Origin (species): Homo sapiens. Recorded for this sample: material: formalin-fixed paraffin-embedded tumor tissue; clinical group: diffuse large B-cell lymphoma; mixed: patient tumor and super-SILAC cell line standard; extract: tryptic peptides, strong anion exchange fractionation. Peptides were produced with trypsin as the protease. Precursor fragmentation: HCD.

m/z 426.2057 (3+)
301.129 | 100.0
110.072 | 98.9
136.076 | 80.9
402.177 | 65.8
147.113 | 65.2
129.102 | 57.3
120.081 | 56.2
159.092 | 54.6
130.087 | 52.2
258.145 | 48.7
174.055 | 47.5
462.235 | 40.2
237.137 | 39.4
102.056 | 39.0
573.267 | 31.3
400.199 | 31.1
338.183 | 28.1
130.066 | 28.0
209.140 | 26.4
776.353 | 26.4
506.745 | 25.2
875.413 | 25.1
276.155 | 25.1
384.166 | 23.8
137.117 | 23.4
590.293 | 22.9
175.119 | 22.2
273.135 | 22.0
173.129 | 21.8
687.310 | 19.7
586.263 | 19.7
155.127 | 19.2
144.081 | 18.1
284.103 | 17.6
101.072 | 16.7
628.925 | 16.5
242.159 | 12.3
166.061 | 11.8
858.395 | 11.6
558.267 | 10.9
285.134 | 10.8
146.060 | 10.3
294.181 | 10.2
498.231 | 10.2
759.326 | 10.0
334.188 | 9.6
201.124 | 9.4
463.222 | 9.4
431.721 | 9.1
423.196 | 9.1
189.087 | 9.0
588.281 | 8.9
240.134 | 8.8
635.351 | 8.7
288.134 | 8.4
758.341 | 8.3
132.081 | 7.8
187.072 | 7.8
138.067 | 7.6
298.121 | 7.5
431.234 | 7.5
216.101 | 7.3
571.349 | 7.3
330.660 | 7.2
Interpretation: TYHVGEQWQ[+0.9840]K [0.99]
Formula: C58H81N15O18
Mass error: +5.4 ppm
Matched intensity: 65%
Protein match: Fibronectin (FN1, P02751)
Position in protein: 2392-2401
Taxon: Homo sapiens
Measured neutral mass: 1275.595 Da
Fragment annotation:
101.072  imm. Q
102.056  imm. E
110.072  imm. H
129.102  y1-H2O
130.066  y2-NH3++
130.087  y1-NH3
136.076  imm. Y
147.113  y1
159.092  imm. W
187.072  internal GE
258.145  y2-H2O
273.135  internal YH-CO
276.155  y2
301.129  internal YH
384.166  b3-H2O
400.199  internal YHV
402.177  b3
423.196  internal HVGE
462.235  y3
498.231  y8-NH3++
506.745  y8++
558.267  b5
573.267  y4-NH3
588.281  y9++
590.293  y4
687.310  b6
758.341  y6-H2O
759.326  y6-NH3
776.353  y6
858.395  y7-NH3